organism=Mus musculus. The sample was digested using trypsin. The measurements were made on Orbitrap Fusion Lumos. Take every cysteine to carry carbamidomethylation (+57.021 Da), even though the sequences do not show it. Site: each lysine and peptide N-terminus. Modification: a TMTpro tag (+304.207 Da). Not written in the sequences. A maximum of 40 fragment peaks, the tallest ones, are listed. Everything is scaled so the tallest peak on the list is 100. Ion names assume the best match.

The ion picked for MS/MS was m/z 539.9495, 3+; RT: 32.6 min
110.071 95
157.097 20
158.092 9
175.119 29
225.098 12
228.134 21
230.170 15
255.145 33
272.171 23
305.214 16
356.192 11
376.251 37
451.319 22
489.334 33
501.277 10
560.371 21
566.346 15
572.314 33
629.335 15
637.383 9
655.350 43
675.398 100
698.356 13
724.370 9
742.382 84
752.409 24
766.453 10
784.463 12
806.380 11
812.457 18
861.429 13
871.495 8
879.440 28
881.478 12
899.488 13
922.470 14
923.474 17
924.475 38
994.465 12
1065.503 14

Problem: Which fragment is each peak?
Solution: [(110.071, "immonium H"), (158.092, "y1-NH3"), (175.119, "y1"), (225.098, "int HS"), (255.145, "y2-NH3"), (272.171, "y2"), (305.214, "cleaved tag"), (356.192, "y3-NH3"), (376.251, "b1"), (489.334, "b2"), (501.277, "y4"), (560.371, "b3"), (572.314, "y5"), (655.350, "y6-CH4SO"), (675.398, "b4"), (742.382, "y7-CH4SO"), (784.463, "a5"), (806.380, "y7"), (812.457, "b5"), (871.495, "a6"), (879.440, "y8-CH4SO"), (881.478, "b6-H2O"), (899.488, "b6"), (994.465, "y9-CH4SO"), (1065.503, "y10-CH4SO")]

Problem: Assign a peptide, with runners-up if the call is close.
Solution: ALADHSM(ox)AQTPR
Assignment confidence: 99%

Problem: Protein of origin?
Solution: Signal recognition particle receptor subunit alpha (Srpra, Q9DBG7), residues 567 to 578.